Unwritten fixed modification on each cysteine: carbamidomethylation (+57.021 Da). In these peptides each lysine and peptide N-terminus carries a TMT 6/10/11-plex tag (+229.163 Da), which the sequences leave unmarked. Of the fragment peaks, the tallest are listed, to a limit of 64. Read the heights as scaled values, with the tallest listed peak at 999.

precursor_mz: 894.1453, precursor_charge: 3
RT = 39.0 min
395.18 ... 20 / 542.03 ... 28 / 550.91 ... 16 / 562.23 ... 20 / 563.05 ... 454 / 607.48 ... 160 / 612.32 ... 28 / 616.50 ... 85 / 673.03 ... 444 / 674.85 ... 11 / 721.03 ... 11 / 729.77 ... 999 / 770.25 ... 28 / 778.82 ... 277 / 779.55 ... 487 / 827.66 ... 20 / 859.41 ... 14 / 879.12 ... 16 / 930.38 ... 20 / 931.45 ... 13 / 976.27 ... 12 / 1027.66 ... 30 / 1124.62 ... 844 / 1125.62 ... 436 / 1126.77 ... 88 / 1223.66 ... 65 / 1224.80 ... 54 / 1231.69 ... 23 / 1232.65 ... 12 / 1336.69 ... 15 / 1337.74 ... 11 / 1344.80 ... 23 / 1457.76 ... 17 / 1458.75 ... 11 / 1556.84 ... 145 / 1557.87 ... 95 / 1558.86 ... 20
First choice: TDLDQQTSILIVPPAEPGACAVR - 90%
PTMs: only the fixed ones
Formula: C113[13C]4H195N30[15N]O38S
Calculated mass: 2679.4105 Da
Mass error: +1.3 ppm
Bonds covered: 5 of 22
Measured neutral mass: 2679.414 Da
Order not shown by the fragments: T1-I9, P14-R23
Marked peaks: 1027.66 [y10], 1124.62 [y11], 563.05 [y11^2], 1223.66 [y12], 612.32 [y12^2], 1336.69 [y13], 1231.69 [b9], 1344.80 [b10], 673.03 [b10^2], 1457.76 [b11], 729.77 [b11^2], 1556.84 [b12], 778.82 [b12^2], 827.66 [b13^2], 607.48 [b9-18^2], 770.25 [b12-18^2], 616.50 [b9^2 or y6-17], 1125.62 [y11 13C], 1224.80 [y12 13C], 1232.65 [b9 13C], 1337.74 [y13 13C], 1458.75 [b11 13C], 1557.87 [b12 13C]

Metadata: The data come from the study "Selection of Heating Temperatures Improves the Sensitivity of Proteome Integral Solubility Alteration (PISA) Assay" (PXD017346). This sample is of Homo sapiens origin. Recorded for this sample: material: cell line lysate. The proteins had been digested by trypsin. Spectra from Orbitrap Fusion, fragmentation method CID. Fragment masses are of low resolution, good to about 0.5 m/z.